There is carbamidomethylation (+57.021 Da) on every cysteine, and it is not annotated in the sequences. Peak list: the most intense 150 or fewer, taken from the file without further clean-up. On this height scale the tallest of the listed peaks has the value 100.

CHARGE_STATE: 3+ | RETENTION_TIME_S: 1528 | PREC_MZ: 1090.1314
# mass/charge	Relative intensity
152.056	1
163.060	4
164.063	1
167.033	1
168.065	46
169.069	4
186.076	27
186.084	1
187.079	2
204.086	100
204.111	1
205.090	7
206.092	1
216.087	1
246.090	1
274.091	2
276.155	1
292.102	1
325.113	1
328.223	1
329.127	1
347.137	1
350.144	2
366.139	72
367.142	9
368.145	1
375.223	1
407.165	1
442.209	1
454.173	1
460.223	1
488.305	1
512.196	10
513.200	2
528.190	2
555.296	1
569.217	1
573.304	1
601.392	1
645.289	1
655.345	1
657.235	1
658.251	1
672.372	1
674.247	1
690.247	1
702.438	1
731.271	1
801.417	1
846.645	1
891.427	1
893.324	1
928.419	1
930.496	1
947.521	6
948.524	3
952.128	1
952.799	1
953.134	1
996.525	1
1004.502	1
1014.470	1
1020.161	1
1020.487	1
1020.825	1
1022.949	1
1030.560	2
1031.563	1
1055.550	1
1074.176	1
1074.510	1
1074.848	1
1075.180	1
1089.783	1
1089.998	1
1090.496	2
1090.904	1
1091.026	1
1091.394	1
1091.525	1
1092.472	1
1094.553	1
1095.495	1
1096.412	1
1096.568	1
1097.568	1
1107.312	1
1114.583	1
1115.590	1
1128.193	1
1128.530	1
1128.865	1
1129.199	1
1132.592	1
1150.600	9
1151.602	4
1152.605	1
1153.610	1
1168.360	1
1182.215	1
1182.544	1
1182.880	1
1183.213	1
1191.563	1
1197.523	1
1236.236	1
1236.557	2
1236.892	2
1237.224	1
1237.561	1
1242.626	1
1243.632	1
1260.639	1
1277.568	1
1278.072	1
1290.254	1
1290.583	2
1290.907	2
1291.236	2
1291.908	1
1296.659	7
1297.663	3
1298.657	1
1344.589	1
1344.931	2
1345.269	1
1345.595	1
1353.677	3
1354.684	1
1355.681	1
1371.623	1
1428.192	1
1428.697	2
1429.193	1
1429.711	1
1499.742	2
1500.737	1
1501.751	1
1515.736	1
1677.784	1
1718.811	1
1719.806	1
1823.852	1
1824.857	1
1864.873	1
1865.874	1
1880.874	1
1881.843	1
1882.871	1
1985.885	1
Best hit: NMTLLVEK, glycosylated (about 2321 Da of glycan, composition uncertain)
Assignment confidence: 90%
Other possibilities: none close
Precursor neutral mass: 3267.372 Da
Peaks accounted for: HexNAc-2H2O oxonium at 168.07 | HexNAc-2H2O oxonium+i at 169.07 | HexNAc-H2O oxonium at 186.08 | HexNAc-H2O oxonium+i at 187.08 | HexNAc oxonium at 204.09 | HexNAc oxonium+i at 205.09 | HexNAc oxonium+2i at 206.09 | int. TLL at 328.22 | HexHexNAc oxonium at 366.14 | HexHexNAc oxonium+i at 367.14 | HexHexNAc oxonium+2i at 368.15 | b4-H2O at 442.21 | y4 at 488.31 | HexHexNAcFuc oxonium at 512.20 | HexHexNAcFuc oxonium+i at 513.20 | Hex2HexNAc oxonium at 528.19 | b5 at 573.30 | Y0 at 947.52 | Y0+i at 948.52 | Y1 at 1150.60 | Y1+i at 1151.60 | Y1+2i at 1152.61 | Y1+3i at 1153.61 | Y1+Fuc at 1296.66 | Y1+Fuc+i at 1297.66 | Y1+Fuc+2i at 1298.66 | Y2 at 1353.68 | Y2+i at 1354.68 | Y2+2i at 1355.68 | Y2+Fuc at 1499.74 | Y2+Fuc+i at 1500.74 | Y2+Fuc+2i at 1501.75

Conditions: Proteolytic enzyme: trypsin. Precursor fragmentation: HCD.